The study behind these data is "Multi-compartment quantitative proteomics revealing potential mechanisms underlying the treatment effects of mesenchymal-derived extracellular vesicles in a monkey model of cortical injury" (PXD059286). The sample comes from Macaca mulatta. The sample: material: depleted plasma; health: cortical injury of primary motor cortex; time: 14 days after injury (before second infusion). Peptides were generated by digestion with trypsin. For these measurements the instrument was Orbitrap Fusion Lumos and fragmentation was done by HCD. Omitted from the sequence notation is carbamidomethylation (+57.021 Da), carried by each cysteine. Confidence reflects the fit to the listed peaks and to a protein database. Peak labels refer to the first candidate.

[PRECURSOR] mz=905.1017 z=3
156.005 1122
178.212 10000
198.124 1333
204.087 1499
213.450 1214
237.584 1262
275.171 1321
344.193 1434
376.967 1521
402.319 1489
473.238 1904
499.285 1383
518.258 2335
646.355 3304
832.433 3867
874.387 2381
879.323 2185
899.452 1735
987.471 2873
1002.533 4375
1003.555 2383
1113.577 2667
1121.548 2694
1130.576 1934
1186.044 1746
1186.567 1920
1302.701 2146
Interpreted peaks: 275.171: y_2; 518.258: y_4; 646.355: y_5; 832.433: y_6; 1002.533: y_8; 1130.576: y_9; 1302.701: y_11; 344.193: b_4; 473.238: b_5; 874.387: b_9; 987.471: b_10; 1113.577: y_9-NH3
Likeliest peptide: AGSKESEQGLYTCTAQGIWKNEQK
Probability correct: 90%
Modifications: only the fixed ones | Elemental formula: C115H181N33O41S | Bonds covered: 11 of 23 | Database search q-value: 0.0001 | Taxon: Macaca mulatta | Neutral mass: 2712.283 Da